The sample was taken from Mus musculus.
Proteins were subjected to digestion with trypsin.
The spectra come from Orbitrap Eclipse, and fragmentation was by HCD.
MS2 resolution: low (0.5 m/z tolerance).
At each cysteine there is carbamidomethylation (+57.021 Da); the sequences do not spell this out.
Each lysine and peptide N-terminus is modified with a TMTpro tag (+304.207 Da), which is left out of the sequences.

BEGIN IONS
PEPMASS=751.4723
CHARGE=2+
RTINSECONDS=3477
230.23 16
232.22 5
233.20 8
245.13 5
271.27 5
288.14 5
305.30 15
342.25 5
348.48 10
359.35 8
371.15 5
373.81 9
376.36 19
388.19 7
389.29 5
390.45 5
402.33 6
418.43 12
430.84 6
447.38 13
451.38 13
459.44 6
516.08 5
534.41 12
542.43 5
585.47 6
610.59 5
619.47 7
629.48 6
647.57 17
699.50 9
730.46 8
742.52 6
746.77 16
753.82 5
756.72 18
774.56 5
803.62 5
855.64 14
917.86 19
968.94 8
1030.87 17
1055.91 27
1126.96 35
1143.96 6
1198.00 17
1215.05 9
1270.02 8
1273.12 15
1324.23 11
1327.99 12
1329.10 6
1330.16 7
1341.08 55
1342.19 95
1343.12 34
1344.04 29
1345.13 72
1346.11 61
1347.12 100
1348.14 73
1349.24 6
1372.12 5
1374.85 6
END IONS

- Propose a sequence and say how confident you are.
  AASLVGGGLIALR - firm, 99%

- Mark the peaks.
  1126.96 (y12) | 1055.91 (y11) | 376.36 (b1) | 917.86 (b8) | 756.72 (y8) | 647.57 (b4) | 1030.87 (b9) | 746.77 (b5) | 855.64 (y9) | 447.38 (b2) | 534.41 (b3) | 1327.99 (b12) | 348.48 (a1) | 1215.05 (b11) | 699.50 (y7) | 359.35 (y3) | 968.94 (y10) | 619.47 (a4) | 1329.10 (b12 isotope) | 1143.96 (b10) | 629.48 (b4-H2O) | 585.47 (y5) | 803.62 (b6) | 271.27 (y2-NH3)

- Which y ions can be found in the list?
  y3, y5, y7, y8, y9, y10, y11 and y12.

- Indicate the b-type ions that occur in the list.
  b1, b2, b3, b4, b5, b6, b8, b9, b10, b11 and b12.

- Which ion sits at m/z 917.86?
  The peak at m/z 917.86 is assigned to b8, which represents the first 8 residues (AASLVGGG), charge 1+.

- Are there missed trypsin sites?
  None.